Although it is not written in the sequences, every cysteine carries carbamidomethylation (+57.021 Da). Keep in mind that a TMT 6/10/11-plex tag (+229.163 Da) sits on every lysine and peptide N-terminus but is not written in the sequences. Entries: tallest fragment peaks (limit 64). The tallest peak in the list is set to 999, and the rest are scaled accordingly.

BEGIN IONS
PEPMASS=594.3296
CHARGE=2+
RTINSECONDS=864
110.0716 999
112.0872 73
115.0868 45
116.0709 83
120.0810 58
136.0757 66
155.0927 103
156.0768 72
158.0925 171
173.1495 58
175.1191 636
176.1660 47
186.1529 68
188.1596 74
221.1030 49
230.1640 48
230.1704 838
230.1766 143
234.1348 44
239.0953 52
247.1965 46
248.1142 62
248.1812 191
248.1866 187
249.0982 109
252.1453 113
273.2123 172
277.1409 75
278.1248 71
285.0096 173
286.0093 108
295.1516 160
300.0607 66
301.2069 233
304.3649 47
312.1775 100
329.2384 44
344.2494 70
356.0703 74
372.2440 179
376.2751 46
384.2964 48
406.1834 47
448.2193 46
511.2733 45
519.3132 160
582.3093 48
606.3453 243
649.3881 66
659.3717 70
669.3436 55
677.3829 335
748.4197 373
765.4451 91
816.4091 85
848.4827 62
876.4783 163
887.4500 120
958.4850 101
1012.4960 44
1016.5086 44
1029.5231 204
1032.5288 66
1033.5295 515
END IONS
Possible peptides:
1) AAFSAAQHR (confidence 99%)
Chemical formula: C49[13C]4H83N16[15N]O14
Intensity explained: 61%
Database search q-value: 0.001
Protein match: ER membrane protein complex subunit 5 (MMGT1, Q8N4V1)
Protein positions: 20-28
Organism: Homo sapiens
Peptide ends: one end was not made by the enzyme
Assignments:
- imm. H, 110.0716
- imm. R-NH3, 112.0872
- imm. F, 120.0810
- y1-NH3, 158.0925
- y1, 175.1191
- tag ion, 230.1704
- a1, 273.2123
- y2-NH3, 295.1516
- b1, 301.2069
- y2, 312.1775
- a2, 344.2494
- b2, 372.2440
- y4, 511.2733
- b3, 519.3132
- y5, 582.3093
- b4, 606.3453
- a5, 649.3881
- b5-H2O, 659.3717
- y6, 669.3436
- b5, 677.3829
- b6, 748.4197
- y7, 816.4091
- a7, 848.4827
- b7, 876.4783
- y8, 887.4500

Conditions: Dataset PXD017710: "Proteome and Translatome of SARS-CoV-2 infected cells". This sample is of Homo sapiens origin. Experimental condition: run type: fraction series; material: cells; fraction: 8. Digestion of the proteins employed trypsin. Note that the data were acquired on Q Exactive HF with HCD fragmentation.